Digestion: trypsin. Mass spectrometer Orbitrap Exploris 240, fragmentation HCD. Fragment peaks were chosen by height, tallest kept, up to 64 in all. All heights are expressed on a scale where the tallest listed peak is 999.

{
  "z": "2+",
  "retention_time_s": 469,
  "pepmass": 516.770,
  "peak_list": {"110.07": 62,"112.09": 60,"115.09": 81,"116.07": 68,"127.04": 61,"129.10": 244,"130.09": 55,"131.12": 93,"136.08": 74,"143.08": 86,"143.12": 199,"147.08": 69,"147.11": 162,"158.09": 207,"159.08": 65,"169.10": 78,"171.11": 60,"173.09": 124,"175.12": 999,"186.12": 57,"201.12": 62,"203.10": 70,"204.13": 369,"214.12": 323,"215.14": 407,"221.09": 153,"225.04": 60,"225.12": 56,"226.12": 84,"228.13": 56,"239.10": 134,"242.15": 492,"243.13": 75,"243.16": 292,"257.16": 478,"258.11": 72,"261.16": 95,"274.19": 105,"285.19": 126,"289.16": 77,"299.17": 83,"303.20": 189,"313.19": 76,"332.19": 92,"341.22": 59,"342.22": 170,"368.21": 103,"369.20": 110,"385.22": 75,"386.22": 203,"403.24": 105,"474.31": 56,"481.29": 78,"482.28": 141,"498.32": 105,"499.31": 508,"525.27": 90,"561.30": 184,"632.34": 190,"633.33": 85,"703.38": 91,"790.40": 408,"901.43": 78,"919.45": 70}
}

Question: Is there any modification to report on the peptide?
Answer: None.

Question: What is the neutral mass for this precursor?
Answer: Neutral mass = 2 × (m/z − 1.00728) = 1031.525 Da.

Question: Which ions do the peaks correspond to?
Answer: 147.11: y1 +K, 204.13: y2 +G, 261.16: y3 +G, 332.19: y4 +A, 403.24: y5 +A, 561.30: y7 +GT, 632.34: y8 +A, 703.38: y9 +A, 790.40: y10 +S, 919.45: y11 +E, 243.13: b2 +IE, 129.10: y1-H2O, 130.09: y1-NH3, 186.12: y2-H2O, 901.43: y11-H2O, 225.12: b2-H2O, 215.14: a2

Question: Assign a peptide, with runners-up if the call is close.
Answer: IESAAGTAAGGK
Reliability: confident
Competing matches: none

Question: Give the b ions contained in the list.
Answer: b2.

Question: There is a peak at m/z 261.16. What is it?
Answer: The peak at m/z 261.16 is assigned to y3, which represents the last 3 residues (GGK), charge 1+.